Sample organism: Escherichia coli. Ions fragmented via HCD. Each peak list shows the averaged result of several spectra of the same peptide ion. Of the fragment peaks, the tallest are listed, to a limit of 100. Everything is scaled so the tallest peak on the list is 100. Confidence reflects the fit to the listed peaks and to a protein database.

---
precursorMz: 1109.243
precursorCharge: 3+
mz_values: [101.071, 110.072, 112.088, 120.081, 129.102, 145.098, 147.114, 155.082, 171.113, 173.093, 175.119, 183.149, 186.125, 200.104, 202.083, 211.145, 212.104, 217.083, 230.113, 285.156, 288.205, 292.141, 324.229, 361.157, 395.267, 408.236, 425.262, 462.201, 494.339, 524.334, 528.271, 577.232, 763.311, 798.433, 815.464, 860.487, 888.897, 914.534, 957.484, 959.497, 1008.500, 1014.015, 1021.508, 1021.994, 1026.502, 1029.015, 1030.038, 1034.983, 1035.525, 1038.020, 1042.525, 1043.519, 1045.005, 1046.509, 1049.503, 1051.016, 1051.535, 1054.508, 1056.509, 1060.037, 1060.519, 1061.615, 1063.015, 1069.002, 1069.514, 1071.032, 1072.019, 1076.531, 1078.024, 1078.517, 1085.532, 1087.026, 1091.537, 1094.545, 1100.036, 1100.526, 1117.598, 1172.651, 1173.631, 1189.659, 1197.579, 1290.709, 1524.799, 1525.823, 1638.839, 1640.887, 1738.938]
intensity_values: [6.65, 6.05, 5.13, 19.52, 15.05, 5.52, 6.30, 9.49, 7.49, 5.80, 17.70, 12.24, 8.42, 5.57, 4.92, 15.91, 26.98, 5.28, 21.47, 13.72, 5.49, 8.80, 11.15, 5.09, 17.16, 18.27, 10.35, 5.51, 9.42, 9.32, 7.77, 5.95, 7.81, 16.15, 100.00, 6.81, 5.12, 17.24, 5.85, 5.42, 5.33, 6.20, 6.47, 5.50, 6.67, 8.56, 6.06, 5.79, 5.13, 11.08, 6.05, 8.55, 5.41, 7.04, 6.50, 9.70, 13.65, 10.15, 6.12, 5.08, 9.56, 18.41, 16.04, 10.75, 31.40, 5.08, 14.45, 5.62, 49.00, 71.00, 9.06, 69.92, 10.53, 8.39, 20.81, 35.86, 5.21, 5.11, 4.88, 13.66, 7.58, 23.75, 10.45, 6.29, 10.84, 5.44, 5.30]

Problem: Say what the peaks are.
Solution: {"175.119": "y1 +R", "288.205": "y2 +L", "425.262": "y3 +H", "524.334": "y4 +V", "815.464": "y7 +PGH", "408.236": "y7(2+)", "914.534": "y8 +V", "1061.615": "y9 +F", "1189.659": "y10 +Q", "1290.709": "y11 +T", "1524.799": "y13 +SF", "1638.839": "y14 +N", "173.093": "b2 +AT", "230.113": "b3 +G", "361.157": "b4 +M", "462.201": "b5 +T", "577.232": "b6 +D", "763.311": "b8 +AD", "798.433": "y7-NH3", "1172.651": "y10-NH3", "155.082": "b2-H2O", "212.104": "b3-H2O", "1060.037": "b21-H2O(2+)", "1060.519": "b21-NH3(2+)", "1197.579": "b23-H2O(2+)", "145.098": "a2", "292.141": "internal-PGH", "324.229": "internal-PII", "395.267": "internal-PIIA", "494.339": "internal-PIIAV", "528.271": "internal-PGHVH", "101.071": "imm Q", "110.072": "imm H", "112.088": "imm R-NH3", "120.081": "imm F", "1525.823": "y13 M+1"}

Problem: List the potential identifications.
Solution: ATGMTDADFGKPIIAVVNSFTQFVPGHVHLR
ID confidence: 99%